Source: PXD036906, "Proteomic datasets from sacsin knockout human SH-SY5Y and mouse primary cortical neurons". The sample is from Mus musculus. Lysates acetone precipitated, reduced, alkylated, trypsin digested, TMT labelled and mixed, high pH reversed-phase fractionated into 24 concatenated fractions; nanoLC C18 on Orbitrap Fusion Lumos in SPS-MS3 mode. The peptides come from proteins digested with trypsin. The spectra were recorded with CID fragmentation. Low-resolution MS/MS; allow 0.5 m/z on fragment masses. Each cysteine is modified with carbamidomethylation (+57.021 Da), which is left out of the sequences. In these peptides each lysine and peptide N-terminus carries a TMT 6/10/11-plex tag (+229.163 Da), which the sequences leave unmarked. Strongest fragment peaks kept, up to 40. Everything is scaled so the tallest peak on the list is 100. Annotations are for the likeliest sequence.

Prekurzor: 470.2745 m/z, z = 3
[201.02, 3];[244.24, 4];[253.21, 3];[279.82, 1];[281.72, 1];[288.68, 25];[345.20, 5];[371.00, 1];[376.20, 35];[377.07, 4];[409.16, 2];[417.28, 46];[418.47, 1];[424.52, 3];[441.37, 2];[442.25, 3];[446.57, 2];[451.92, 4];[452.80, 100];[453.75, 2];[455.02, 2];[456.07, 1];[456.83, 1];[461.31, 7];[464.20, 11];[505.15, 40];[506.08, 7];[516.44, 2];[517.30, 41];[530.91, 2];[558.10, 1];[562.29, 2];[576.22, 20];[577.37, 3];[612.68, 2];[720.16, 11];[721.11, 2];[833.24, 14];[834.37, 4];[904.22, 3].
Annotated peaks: 253.21: y2(2+) | 288.68: y3(2+) | 376.20: y1 | 377.07: y1 isotope | 417.28: b5(2+) | 452.80: b6(2+) | 464.20: parent-H2O(3+) | 505.15: y2 | 506.08: y2 isotope | 517.30: b7(2+) | 576.22: y3 | 577.37: y3 isotope | 720.16: b4 | 721.11: b4 isotope | 833.24: b5 | 834.37: b5 isotope | 904.22: b6
Possible identities:
  DIDFLAEK - fair
  LFDDLAEK - speculative
Different peptides fit this precursor.